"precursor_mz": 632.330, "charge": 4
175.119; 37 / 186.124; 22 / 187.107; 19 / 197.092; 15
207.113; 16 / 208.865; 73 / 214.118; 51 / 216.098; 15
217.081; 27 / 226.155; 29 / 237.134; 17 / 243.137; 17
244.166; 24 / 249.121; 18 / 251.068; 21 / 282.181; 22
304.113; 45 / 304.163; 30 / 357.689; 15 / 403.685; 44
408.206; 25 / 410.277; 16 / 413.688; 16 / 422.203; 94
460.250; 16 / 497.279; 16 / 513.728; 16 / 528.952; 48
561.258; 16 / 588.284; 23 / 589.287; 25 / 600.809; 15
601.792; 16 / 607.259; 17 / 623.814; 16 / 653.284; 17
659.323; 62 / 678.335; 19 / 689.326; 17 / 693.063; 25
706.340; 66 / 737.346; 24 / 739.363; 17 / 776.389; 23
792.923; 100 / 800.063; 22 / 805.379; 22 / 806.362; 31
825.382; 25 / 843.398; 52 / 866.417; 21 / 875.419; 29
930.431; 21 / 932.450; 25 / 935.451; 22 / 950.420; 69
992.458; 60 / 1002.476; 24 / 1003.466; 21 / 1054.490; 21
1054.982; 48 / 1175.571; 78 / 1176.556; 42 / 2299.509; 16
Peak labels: {"175.119": "y1 +R", "304.163": "y2 +E", "561.258": "y5 +AGE", "950.420": "y8 +PYE", "1175.571": "y10 +PK", "588.284": "y10++", "792.923": "y14++", "528.952": "y14+++", "800.063": "y21+++", "186.124": "b2 +KG", "706.340": "b6", "843.398": "b7 +H", "422.203": "b7++", "689.326": "b6-NH3", "825.382": "b7-H2O", "413.688": "b7-NH3++", "282.181": "internal PAL", "410.277": "internal PALK"}
Sequences that fit:
1. KGYEEVHVPALKPKPYEAGEER	high
Modifications: none; Formula: C114H176N30O35; Calculated monoisotopic mass: 2525.2914 Da; Explained intensity: 39%; Backbone bonds with an ion: 10 of 21; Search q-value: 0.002; From protein: U5 small nuclear ribonucleoprotein 200 kDa helicase (PMEA_00018922, A0AAU9X7Z4); Residues: 434-455; Measured neutral mass: 2525.291 Da

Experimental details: The sample was prepared from Pocillopora acuta. Recorded for this sample: material: whole larvae (pool of 10); time: stage 4 settler. Protein digestion was performed with trypsin. Instrument and fragmentation method: Q Exactive HF, HCD.